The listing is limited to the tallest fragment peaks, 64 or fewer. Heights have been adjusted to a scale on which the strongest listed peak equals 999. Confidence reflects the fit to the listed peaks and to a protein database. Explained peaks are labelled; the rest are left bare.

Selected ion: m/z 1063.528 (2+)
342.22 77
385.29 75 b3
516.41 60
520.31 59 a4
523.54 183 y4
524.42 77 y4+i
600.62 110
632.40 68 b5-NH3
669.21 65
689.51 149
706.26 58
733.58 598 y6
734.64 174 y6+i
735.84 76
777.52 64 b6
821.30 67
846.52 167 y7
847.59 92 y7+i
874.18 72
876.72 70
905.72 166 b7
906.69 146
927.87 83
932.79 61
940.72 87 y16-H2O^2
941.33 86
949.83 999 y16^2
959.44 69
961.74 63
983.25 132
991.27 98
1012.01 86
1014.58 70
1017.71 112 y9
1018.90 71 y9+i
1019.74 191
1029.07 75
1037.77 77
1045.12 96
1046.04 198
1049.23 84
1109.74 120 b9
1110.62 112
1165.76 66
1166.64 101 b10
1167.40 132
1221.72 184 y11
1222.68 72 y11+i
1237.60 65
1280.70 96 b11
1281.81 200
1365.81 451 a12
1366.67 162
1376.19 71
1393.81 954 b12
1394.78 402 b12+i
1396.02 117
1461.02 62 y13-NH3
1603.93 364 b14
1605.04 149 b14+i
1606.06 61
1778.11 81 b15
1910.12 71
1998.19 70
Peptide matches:
* IDRYTQQGFGNLPIC(+71.04)MAK [fairly confident, 85%]
PTMs: propionamide on C15
Formula: C93H148N26O27S2
Intensity explained: 63%
Cleavages seen: 10 of 17
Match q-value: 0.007
Observed mass: 2125.041 Da

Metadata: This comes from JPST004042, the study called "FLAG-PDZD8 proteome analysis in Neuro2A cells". Sample source (organism): Mus musculus. Conditions of this sample: strain: Neuro2A; material: cells; extract: anti-FLAG immunoprecipitate, SDS-PAGE separated. The digesting enzyme was trypsin. Data acquired on LTQ Orbitrap. Fragment m/z values are accurate only to about 0.5.